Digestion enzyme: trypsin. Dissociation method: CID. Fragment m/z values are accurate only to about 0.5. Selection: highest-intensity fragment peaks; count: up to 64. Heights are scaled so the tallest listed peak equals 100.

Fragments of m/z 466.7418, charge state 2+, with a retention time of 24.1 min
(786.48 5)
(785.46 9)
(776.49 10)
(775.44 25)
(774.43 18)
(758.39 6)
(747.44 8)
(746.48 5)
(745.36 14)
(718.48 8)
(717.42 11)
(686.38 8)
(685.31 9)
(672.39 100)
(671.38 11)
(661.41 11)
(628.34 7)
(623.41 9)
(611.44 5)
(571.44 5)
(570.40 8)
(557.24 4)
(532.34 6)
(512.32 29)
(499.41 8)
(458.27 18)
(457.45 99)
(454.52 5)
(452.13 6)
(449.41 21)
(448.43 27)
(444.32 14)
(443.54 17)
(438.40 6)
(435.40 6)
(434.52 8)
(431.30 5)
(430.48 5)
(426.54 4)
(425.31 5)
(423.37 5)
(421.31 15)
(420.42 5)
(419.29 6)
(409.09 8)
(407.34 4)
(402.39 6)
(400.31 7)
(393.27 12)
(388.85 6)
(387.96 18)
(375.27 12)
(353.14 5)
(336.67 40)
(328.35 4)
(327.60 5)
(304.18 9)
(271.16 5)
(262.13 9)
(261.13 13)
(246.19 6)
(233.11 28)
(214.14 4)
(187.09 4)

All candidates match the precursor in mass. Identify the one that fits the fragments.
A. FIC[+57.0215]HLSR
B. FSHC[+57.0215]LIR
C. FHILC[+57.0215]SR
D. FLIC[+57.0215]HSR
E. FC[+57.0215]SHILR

Option A: FIC[+57.0215]HLSR.

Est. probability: 99%
Annotation: a2 (233.11), b2 (261.13), y5 2+ (336.67), y3 (375.27), a3 (393.27), b3 (421.31), p-H2O 2+ (457.45), y4 (512.32), b5 (671.38), y5 (672.39), b6 (758.39), y6 (785.46), y6 M+1 (786.48)